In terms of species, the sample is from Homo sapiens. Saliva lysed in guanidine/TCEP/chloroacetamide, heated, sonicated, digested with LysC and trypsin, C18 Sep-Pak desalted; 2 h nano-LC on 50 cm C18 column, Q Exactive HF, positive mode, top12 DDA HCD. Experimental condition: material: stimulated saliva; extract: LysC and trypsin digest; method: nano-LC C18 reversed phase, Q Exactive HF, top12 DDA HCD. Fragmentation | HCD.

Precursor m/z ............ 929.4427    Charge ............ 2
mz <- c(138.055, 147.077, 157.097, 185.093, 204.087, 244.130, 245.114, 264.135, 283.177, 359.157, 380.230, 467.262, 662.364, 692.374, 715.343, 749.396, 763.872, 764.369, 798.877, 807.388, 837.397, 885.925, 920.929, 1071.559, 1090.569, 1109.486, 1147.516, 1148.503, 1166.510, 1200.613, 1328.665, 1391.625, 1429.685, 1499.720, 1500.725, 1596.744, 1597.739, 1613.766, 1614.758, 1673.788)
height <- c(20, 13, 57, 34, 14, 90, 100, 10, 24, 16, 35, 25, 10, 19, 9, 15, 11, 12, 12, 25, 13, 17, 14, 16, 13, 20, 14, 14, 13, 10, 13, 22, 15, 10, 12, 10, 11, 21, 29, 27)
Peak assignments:
ion	m/z
y1+ +Q	147.077
y2+ +P	244.130
y3+ +N[Deamidated]	359.157
y10+	1109.486
y11+ +G	1166.510
y13+ +PQ	1391.625
y16+ +PGK	1673.788
y16++	837.397
y17++ +P	885.925
b2+ +SP	185.093
b5+ +PGK	467.262
b7+ +PQ	692.374
b8+ +G	749.396
b11+ +PPQ	1071.559
b13+ +QE	1328.665
b15+ +GN	1499.720
b16+ +N[Deamidated]	1614.758
y11-H2O+	1148.503
b3-H2O+	264.135
b16-H2O+	1596.744
b16-NH3+	1597.739
b16-H2O++	798.877
a2+	157.097
precursor-NH3++	920.929
internal PGK	283.177
internal PPGK	380.230
b15+ iso1	1500.725
Sequences that fit:
1. SPPGKPQGPPQQEGNN[Deamidated]PQ, probability 50%
2. SPPGKPQGPPQQEGNNPQ[Deamidated], probability 45%
Too few site-determining ions to place the modification firmly.